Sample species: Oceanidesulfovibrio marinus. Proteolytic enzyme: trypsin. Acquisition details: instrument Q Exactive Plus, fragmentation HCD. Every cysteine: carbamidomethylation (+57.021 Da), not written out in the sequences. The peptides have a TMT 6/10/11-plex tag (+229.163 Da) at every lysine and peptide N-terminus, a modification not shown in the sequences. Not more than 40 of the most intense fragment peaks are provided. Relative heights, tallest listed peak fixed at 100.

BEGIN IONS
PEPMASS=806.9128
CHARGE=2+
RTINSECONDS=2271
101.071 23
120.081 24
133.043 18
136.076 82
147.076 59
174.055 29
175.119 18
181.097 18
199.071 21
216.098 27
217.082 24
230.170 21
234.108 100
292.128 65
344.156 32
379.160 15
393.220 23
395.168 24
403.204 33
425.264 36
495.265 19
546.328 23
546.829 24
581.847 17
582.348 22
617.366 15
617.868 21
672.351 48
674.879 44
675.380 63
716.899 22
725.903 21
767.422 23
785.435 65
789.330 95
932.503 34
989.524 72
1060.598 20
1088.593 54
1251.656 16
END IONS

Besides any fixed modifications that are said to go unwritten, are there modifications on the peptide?
No, nothing to report.

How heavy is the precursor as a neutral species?
The neutral mass is 1611.811 Da, from (m/z − 1.00728) × 2.

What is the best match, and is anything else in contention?
GEQQLFGVYQSQ, probability 0.99

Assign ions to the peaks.
y1+: 147.076
y2+: 234.108
b4+: 672.351
b5+: 785.435
b6+: 932.503
b7+: 989.524
b8+: 1088.593
b9+: 1251.656
y2-H2O+: 216.098
y2-NH3+: 217.082
y3-H2O+: 344.156
b5-H2O+: 767.422
a8+: 1060.598
int. YQ: 292.128
int. YQS: 379.160
Q immonium: 101.071
F immonium: 120.081
Y immonium: 136.076
intact tag: 230.170

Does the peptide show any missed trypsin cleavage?
No.

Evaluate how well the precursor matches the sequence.
The expected m/z is 806.9121, making the error +0.9 ppm.

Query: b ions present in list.
b4, b5, b6, b7, b8 and b9.

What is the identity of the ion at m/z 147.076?
The peak at m/z 147.076 is y1+: the last residue (Q), charge 1+.